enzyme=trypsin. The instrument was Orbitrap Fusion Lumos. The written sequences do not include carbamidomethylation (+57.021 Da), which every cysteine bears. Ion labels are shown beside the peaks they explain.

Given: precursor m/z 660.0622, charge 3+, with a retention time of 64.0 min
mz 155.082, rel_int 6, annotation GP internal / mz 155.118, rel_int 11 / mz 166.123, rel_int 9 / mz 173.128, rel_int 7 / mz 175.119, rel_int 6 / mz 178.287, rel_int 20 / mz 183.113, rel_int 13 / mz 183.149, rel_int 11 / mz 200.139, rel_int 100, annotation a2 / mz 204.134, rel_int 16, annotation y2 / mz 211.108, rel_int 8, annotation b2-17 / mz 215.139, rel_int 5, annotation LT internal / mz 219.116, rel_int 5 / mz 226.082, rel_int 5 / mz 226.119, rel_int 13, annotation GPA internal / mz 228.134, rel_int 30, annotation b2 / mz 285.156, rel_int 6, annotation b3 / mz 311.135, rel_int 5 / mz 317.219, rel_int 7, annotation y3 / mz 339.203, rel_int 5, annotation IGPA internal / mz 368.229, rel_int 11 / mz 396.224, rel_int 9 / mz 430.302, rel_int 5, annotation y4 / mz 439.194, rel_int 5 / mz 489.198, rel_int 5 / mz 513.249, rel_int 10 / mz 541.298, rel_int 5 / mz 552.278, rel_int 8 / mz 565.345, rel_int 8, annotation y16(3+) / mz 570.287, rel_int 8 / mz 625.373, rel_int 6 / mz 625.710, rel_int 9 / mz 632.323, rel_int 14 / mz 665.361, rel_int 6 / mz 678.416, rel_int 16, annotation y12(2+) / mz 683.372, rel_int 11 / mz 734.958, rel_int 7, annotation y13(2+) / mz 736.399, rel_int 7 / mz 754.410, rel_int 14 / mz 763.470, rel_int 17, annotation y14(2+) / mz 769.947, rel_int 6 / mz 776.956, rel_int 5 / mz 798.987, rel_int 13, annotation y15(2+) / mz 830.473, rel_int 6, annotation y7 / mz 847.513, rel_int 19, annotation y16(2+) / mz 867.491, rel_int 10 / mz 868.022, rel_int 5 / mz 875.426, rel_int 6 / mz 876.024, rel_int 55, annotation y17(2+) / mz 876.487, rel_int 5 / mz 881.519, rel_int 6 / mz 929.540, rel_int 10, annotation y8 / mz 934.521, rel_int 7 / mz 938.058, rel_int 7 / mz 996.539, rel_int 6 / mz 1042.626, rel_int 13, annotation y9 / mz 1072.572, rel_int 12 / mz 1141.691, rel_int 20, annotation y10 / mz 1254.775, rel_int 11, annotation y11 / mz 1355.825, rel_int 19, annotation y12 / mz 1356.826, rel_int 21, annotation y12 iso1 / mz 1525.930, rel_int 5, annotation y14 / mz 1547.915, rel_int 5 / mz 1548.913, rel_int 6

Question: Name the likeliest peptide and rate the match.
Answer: NIGPAGLTIVIVREDLLGK
Estimated confidence: secure, 99%